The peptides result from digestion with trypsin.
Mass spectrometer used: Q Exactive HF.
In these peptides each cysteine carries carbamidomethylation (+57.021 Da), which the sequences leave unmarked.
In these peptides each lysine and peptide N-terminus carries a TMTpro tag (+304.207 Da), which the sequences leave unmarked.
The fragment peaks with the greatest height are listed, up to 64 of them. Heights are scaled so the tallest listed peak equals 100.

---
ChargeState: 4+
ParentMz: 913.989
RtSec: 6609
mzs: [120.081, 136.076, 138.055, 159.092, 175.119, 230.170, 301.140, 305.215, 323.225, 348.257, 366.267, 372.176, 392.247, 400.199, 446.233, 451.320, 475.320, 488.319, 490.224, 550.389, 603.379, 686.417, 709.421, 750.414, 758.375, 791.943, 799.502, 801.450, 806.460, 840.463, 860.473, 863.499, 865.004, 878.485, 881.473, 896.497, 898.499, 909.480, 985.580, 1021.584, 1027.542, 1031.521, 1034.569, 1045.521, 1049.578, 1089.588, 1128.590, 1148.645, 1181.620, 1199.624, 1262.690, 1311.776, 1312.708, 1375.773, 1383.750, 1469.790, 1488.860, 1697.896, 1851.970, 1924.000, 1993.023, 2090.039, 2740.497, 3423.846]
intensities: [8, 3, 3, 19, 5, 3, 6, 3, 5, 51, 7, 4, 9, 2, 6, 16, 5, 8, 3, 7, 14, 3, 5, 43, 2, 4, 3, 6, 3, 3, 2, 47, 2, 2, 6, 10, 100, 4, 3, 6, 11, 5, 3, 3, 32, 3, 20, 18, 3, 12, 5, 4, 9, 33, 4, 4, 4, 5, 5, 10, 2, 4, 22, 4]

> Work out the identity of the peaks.
y1 175.119, y4 488.319, y7 801.450, y8 898.499, y9 1027.542, y10 1128.590, y11 1199.624, y12 1312.708, y13 1383.750, b2 475.320, b3 603.379, b4 750.414, b5 863.499, b6 1049.578, b7 1148.645, b8 1262.690, b9 1375.773, b10 1488.860, b13 1851.970, y8-NH3 881.473, y11-H2O 1181.620, b4-CH4SO 686.417, b5-CH4SO 799.502, b6-CH4SO 985.580, b9-CH4SO 1311.776, a1 348.257, a6 1021.584, parent-H2O⁴⁺ 909.480, int WVN 400.199, immonium F 120.081, immonium W 159.092, tag ion 305.215

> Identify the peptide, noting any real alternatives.
AVQM[Oxidation]LWVNLIM[Oxidation]DTFASLALATEPPTDSLLR [0.99]

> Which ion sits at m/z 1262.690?
m/z 1262.690: b8, the first 8 residues (AVQMLWVN), charge 1+.

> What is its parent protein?
Plasma membrane calcium-transporting ATPase 4 (Atp2b4, Q64542), residues 872 to 901.

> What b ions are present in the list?
b2, b3, b4, b5, b6, b7, b8, b9, b10 and b13.

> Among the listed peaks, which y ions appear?
y1, y4, y7, y8, y9, y10, y11, y12 and y13.